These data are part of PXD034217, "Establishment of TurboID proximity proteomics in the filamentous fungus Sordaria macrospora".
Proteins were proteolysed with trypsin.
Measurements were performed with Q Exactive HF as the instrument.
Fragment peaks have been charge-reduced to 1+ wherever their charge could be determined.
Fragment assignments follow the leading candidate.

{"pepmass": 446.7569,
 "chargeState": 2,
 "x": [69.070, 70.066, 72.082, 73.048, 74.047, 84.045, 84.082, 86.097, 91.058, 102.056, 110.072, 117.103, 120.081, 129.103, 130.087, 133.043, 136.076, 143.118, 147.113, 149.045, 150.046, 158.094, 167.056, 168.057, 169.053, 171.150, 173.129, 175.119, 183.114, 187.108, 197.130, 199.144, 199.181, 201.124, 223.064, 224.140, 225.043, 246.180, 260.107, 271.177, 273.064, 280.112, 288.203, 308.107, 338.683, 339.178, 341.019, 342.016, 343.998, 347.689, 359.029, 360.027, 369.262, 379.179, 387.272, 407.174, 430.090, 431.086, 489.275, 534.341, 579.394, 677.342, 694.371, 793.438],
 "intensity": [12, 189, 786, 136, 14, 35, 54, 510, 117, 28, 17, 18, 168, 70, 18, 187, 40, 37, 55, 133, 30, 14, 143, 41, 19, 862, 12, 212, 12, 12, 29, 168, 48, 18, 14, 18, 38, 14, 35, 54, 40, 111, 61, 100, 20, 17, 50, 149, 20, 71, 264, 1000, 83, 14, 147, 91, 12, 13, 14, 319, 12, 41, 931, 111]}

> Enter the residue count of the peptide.
Length: 7 residues.

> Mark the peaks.
175.119	y1+
288.203	y2+
387.272	y3+
534.341	y4+
694.371	y5+
347.689	y5++
793.438	y6+
199.144	b2+
158.094	y1-NH3+
271.177	y2-NH3+
369.262	y3-H2O+
677.342	y5-NH3+
339.178	y5-NH3++
171.150	a2+
260.107	internal VC(cam)
280.112	internal C(cam)F-CO
308.107	internal C(cam)F
407.174	internal VC(cam)F
72.082	immonium V
86.097	immonium L/I
120.081	immonium F
133.043	immonium C(cam)

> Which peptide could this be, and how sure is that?
VVC(cam)FVLR (99%)

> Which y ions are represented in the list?
y1, y2, y3, y4, y5 and y6.

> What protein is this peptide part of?
Heterokaryon incompatibility domain-containing protein (SMACR_08522, A0A8S8ZHQ2), residues 660 to 666.